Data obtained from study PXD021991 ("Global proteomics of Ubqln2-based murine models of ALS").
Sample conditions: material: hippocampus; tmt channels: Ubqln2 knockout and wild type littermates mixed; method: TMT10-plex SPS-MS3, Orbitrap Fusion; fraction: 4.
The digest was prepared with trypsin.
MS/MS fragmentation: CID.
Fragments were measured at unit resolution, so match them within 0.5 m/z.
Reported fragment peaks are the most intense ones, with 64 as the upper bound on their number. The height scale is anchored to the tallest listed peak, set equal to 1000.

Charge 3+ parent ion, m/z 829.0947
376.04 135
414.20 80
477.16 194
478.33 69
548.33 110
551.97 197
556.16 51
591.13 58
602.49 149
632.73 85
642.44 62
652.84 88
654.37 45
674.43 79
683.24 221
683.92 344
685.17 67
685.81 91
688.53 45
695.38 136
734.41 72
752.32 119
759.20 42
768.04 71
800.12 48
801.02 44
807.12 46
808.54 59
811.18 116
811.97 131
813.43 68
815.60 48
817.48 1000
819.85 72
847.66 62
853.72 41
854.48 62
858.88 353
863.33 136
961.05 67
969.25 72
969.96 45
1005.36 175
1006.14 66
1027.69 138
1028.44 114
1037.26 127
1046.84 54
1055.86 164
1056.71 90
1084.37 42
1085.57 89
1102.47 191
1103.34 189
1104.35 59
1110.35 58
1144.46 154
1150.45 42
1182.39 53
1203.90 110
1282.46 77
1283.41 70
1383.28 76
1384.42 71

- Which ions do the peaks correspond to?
  y1 (376.04), b4 (414.20), y2 (477.16), y2 M+1 (478.33), y3 (548.33), y9^2 (551.97), b13^2 (591.13), y10^2 (602.49), b14-H2O^2 (632.73), y11^2 (652.84), b15-H2O^2 (683.24), y12^2 (688.53), b8 (752.32), y14^2 (759.20), b18^2 (811.97), y16-NH3^2 or y16-H2O^2 (858.88), y6 (863.33), b21^2 (969.25), y8 (1005.36), b23^2 (1055.86), y9-H2O (1084.37), y9 (1102.47), b12 (1110.35), b14 (1282.46), b14 M+1 (1283.41)

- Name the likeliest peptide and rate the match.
  QADVPAAVTDAAATTPAAEDAATK(+229.16), secure, 99%